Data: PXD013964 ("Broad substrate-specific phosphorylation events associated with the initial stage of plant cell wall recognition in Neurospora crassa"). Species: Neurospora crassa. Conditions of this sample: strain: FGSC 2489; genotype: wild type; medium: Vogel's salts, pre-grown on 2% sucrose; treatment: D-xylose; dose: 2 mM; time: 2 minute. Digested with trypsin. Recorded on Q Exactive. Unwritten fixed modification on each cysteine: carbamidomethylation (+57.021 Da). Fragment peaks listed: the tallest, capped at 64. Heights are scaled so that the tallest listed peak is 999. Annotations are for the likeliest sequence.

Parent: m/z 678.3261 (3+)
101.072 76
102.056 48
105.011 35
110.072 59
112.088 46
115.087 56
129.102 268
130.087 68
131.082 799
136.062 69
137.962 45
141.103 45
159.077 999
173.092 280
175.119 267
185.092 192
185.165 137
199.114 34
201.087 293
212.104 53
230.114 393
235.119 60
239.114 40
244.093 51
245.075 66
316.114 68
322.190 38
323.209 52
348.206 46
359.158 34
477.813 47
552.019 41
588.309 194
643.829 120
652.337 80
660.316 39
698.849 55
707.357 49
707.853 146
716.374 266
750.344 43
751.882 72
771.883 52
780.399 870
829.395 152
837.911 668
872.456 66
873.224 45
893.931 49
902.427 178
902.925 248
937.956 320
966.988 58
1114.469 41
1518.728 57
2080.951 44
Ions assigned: 175.119 is y1 | 588.309 is y10^2+ | 652.337 is y11^2+ | 716.374 is y12^2+ | 751.882 is y13^2+ | 780.399 is y14^2+ | 837.911 is y15^2+ | 902.427 is y16^2+ | 937.956 is y17^2+ | 159.077 is b2 | 230.114 is b3 | 359.158 is b4 | 872.456 is y7-NH3 | 643.829 is y11-NH3^2+ | 707.357 is y12-H2O^2+ | 707.853 is y12-NH3^2+ | 771.883 is y14-NH3^2+ | 829.395 is y15-NH3^2+ | 893.931 is y16-NH3^2+ | 212.104 is b3-H2O | 131.082 is a2 | 173.092 is internal-AE-CO | 201.087 is internal-AE | 244.093 is internal-NE | 245.075 is internal-ED | 316.114 is internal-AED | 101.072 is imm Q | 102.056 is imm E | 112.088 is imm R-NH3 | 902.925 is y16^2+ iso1
Candidate: SAAEDGAQQGTQNETLTRR (0.99)
Calculated mass: 2031.9570 Da; Mass error: -0.2 ppm; Intensity explained: 80%; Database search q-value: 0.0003; Protein: Tropomyosin (tpm, V5ILA3); Protein positions: 69-87; Taxon: Neurospora crassa